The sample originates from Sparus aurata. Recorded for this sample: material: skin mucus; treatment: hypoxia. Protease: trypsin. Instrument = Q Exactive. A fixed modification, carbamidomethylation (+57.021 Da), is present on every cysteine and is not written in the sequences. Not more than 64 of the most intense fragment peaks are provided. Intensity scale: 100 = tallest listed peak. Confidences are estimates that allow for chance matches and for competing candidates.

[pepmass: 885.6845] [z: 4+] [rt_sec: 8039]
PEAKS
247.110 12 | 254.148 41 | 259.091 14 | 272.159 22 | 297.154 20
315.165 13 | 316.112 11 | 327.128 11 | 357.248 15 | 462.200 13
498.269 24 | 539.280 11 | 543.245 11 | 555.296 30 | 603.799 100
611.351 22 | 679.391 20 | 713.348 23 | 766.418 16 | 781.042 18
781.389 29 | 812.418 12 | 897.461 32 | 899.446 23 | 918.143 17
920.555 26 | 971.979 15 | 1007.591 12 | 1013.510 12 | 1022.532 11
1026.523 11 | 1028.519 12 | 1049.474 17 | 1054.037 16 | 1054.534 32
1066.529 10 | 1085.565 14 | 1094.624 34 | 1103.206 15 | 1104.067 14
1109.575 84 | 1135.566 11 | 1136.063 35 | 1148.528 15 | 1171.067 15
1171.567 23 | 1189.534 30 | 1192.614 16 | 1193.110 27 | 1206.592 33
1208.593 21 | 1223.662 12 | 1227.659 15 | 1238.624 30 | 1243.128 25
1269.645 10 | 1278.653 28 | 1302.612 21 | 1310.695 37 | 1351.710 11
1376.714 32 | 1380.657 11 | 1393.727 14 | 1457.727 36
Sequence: SQQGEEEPVATSQLLRPHTASSPPDMSPFFLR
Reliability: 90%
Other contenders: none
Modified residues: none | Calculated mass: 3538.7151 Da | Matched intensity: 34% | Backbone bonds with an ion: 11 of 31 | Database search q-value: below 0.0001 | Protein match: Ubiquitin protein ligase E3 component n-recognin 4 (UBR4, A0A671TLH6) | Residues: 3072-3103
Fragment annotation:
* 254.148 = VAT-H2O internal
* 272.159 = VAT internal
* 316.112 = GEE internal
* 327.128 = b3-NH3
* 603.799 = y10^2
* 679.391 = y5
* 766.418 = y6
* 897.461 = y7
* 918.143 = y25^3
* 971.979 = y17^2
* 1028.519 = y18^2
* 1192.614 = y21^2
* 1193.110 = y21^2 isotope
* 1206.592 = y10
* 1243.128 = y22^2
* 1269.645 = y23-H2O^2
* 1278.653 = y23^2
* 1376.714 = y25^2
* 1380.657 = y12